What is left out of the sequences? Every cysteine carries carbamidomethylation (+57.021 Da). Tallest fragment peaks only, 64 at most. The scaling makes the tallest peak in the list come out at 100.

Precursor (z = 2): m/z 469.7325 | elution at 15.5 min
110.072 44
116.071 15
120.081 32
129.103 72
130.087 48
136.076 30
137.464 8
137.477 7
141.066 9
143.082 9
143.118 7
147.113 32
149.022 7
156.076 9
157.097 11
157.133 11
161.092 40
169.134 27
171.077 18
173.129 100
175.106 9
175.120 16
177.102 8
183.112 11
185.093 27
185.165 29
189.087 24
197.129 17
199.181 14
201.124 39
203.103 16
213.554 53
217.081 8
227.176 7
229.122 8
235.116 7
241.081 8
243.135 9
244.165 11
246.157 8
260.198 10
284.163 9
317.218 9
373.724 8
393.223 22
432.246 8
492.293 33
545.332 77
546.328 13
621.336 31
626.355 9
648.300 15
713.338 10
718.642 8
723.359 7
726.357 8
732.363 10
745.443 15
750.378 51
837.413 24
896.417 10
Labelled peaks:
y6 750.38
a2 161.09
y4 492.29
immonium F 120.08
y5 621.34
y7 837.41
b2 189.09
y3 393.22
b2-H2O 171.08
y1 175.12
y6-H2O 732.36
y2 246.16
Assignment: TSEEVFAR - near certain
PTMs: none
Formula: C40H63N11O15
Calculated mass: 937.4505 Da
Precursor error: -0.1 ppm
Protein: Ornithine aminotransferase, mitochondrial isoform X1 (oat, A0AC58GW67)
Residues: 44-51
Protein's organism: Danio rerio
Specificity: one end was not made by the enzyme

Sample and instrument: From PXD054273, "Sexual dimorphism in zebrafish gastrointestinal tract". The specimen is from Danio rerio. Conditions of this sample: material: gastrointestinal tract. Protease for the digest: trypsin. Mass spectrometer: Q Exactive HF. Fragmentation method: HCD.